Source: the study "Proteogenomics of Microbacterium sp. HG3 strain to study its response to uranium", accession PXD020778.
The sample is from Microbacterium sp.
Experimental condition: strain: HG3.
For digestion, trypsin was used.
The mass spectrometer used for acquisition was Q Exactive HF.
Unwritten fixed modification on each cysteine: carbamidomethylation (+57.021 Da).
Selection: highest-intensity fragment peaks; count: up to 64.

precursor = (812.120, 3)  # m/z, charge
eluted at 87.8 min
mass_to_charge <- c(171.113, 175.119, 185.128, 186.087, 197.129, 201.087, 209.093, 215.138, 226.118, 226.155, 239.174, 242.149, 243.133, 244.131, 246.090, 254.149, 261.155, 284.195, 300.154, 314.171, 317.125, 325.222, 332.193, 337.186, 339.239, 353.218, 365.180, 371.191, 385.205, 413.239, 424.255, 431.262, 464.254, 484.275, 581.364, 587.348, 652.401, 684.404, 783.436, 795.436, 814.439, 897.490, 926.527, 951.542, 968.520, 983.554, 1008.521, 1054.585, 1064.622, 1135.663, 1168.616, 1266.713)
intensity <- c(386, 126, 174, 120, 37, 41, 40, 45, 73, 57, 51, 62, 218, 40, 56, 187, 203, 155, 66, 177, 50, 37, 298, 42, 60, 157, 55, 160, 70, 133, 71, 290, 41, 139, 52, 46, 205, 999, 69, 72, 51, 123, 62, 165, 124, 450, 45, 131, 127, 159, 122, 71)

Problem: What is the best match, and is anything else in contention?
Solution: VAIEAPLKQ(+0.98)IAMNAGLEPGVVANK (95%)

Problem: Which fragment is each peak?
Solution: {"b2": 171.113, "internal AI": 185.128, "internal NA": 186.087, "internal EA": 201.087, "internal IE-CO": 215.138, "internal AGL": 242.149, "internal IE": 243.133, "y2-NH3": 244.131, "internal MN": 246.090, "internal PGV": 254.149, "y2": 261.155, "b3": 284.195, "internal GLE": 300.154, "internal AIE": 314.171, "internal AMN": 317.125, "y3": 332.193, "internal PLK": 339.239, "internal PGVV": 353.218, "internal AGLE": 371.191, "internal AIEA": 385.205, "b4": 413.239, "internal PGVVA": 424.255, "y4": 431.262, "b5": 484.275, "internal PLKQ(+0.98)I": 581.364, "y6": 587.348, "internal PLKQ(+0.98)IA": 652.401, "y7": 684.404, "y8-H2O": 795.436, "y9": 926.527, "b9": 951.542, "y10": 983.554, "y11": 1054.585, "b10": 1064.622, "b11": 1135.663, "y12": 1168.616, "b12": 1266.713}